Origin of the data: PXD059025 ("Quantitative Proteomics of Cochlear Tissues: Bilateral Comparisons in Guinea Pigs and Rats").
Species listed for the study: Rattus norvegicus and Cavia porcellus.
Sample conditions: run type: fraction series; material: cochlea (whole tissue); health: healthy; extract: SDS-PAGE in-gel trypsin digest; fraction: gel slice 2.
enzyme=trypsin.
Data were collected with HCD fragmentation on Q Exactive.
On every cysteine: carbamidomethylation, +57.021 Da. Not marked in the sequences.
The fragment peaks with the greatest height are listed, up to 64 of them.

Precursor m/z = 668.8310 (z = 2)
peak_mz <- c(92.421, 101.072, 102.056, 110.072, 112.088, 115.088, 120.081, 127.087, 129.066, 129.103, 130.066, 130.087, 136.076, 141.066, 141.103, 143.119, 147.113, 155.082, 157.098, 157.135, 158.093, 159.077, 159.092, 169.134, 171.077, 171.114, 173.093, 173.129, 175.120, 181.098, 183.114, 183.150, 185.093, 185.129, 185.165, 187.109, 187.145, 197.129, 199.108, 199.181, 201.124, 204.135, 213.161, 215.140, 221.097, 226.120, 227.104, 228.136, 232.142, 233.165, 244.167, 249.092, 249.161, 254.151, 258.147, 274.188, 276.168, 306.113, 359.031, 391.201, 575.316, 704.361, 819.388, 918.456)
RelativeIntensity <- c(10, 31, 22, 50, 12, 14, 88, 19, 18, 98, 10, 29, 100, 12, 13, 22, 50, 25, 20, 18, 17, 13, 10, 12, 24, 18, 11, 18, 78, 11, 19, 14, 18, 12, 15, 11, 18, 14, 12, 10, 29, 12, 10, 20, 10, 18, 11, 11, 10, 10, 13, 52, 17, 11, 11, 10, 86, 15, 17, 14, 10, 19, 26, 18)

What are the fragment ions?
102.056: imm(E)
112.088: imm(R-NH3)
158.093: y1-NH3
175.120: y1
185.093: b2-CH4SO
221.097: a2
249.092: b2
276.168: y2
306.113: b3
575.316: y5
704.361: y6
819.388: y7
918.456: y8

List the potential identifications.
M[Oxidation]TGLVDEAIDTR
Confidence in the match: 0.99
Other possibilities: nothing close